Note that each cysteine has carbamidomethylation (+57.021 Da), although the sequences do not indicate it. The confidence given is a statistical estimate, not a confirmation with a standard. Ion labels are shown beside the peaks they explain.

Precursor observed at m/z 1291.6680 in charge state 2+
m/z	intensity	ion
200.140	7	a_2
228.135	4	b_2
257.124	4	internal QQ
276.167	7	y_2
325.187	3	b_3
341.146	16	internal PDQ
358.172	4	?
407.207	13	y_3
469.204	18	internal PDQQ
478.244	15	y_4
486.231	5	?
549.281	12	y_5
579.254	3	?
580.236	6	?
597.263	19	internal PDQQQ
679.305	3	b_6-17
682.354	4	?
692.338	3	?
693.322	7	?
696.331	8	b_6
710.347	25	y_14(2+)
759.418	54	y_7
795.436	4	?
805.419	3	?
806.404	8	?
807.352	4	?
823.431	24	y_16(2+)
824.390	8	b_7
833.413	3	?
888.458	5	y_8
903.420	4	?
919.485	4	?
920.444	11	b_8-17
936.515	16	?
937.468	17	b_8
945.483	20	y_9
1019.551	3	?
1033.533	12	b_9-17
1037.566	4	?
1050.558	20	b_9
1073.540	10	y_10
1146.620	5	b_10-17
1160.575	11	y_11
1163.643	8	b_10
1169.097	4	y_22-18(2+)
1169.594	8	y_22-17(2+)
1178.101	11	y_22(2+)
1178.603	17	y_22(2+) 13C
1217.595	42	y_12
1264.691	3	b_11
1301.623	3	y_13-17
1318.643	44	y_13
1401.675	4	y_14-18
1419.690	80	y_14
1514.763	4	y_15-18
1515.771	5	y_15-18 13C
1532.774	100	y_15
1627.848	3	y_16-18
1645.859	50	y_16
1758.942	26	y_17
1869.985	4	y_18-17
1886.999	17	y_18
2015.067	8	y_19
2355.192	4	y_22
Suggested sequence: NLPDQQQLILTTGSQGEPLAAMTR - confident, 99%
Elemental formula: C109H184N32O38S; Explained intensity: 90%; Cleavages seen: 19 of 23; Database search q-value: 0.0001; Protein: Ribonuclease J (rnj, P54123); Residues: 291-314; Stretches of unproven order: N1-L2, D4-Q5, P18-L19, T23-R24

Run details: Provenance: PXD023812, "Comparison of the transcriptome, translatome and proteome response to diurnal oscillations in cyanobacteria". Source species: Synechocystis sp. PCC 6803 substr. GT-I. The sample was digested using trypsin. Note that the data were acquired on Q Exactive HF with HCD fragmentation.